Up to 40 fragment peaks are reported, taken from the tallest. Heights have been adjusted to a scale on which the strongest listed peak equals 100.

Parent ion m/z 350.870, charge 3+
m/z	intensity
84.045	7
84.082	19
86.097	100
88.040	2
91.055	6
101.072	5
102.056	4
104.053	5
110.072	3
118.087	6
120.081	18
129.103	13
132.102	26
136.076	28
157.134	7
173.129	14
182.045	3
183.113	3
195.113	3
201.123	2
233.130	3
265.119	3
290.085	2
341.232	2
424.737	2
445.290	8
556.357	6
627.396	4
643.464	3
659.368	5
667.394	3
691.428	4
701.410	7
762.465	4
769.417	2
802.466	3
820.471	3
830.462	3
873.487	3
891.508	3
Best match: ALRSKYEAL (prob. 95%)
Monoisotopic mass: 1049.5869 Da; Explained intensity: 61%; Backbone bonds with an ion: 4 of 8; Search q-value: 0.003
Peak assignments: 84.045 Imm-E-H2O, 84.082 Imm-K-NH3, 86.097 Imm-L/I, 102.056 Imm-E, 132.102 y(1), 136.076 Imm-Y, 157.134 a(2), 341.232 b(3), 424.737 b(7)^2+, 556.357 b(5), 701.410 b(6)-H2O, 830.462 b(7)-H2O

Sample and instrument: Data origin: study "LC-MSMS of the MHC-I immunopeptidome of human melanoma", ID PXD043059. Species sampled: Homo sapiens. Experimental condition: extract: MHC class I immunoprecipitated peptides. Enzyme: none (no digestion step). Source instrument: orbitrap.